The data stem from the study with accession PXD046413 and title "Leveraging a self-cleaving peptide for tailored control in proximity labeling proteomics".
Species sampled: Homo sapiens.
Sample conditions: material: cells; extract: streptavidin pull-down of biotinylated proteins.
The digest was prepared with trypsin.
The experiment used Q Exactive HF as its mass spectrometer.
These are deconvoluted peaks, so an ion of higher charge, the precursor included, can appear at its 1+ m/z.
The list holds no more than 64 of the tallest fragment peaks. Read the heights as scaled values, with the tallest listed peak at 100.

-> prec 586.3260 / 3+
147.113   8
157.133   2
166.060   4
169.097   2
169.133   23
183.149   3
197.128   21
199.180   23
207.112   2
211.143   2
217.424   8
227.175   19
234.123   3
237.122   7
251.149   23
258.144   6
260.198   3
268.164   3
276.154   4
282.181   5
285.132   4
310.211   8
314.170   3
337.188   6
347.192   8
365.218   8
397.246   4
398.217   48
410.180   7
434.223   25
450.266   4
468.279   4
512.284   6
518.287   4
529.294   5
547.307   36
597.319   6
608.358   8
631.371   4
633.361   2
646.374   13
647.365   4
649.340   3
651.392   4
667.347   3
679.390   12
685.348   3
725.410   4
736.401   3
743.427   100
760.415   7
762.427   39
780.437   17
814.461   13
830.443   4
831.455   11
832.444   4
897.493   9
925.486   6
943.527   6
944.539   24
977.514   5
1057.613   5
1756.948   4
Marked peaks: y1 +K = 147.113, y2 +E = 276.154, y3 +A = 347.192, y4 +S = 434.223, y5 +I = 547.307, y6 +V = 646.374, y7 +P = 743.427, y8 +A = 814.461, b2 +IH = 251.149, b3 +F = 398.217, b5 +PL = 608.358, b6 +A = 679.390, b7 +T = 780.437, y2-18 = 258.144, y5-18 = 529.294, y7-18 = 725.410, b7-18 = 762.427, b8-18 = 925.486, a6 = 651.392, precursor = 1756.948, int AP = 169.097, int PV-28 = 169.133, int PL-28 = 183.149, int PV = 197.128, int PL = 211.143, int APV = 268.164, int PLA = 282.181, int HF = 285.132, int PVI = 310.211, int PVIS = 397.246, int PVISA = 468.279, int PVISAE = 597.319
Putative IDs:
#1 IHFPLATYAPVISAEK, 99%
Molecular formula: C84H129N19O22
Theoretical neutral mass: 1755.9560 Da
Precursor error: +0.1 ppm
Share of listed intensity explained: 69%
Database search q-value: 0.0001
Precursor neutral mass: 1755.956 Da
Order not shown by the fragments: I1-H2, P4-L5